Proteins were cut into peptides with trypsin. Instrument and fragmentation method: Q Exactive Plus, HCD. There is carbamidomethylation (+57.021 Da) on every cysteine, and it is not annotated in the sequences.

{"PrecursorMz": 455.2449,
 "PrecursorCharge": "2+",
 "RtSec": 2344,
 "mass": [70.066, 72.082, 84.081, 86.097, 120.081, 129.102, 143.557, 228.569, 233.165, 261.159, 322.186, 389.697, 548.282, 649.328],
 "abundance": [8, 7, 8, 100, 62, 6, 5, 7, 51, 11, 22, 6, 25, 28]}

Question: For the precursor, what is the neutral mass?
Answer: 908.475 Da = 2 × (m/z − 1.00728).

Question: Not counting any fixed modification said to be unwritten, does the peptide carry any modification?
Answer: No, none.

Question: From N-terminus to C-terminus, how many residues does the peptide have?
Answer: 7 amino acid residues.

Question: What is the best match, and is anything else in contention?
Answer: LFTPEFR
Est. probability: 98%
Next best: -

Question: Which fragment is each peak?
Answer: {"y2": 322.186, "y4": 548.282, "y5": 649.328, "b2": 261.159, "y6-H2O^2": 389.697, "a2": 233.165, "Imm-P": 70.066, "Imm-L/I": 86.097, "Imm-F": 120.081}

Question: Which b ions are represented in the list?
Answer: b2.

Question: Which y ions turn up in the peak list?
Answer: y2, y4 and y5.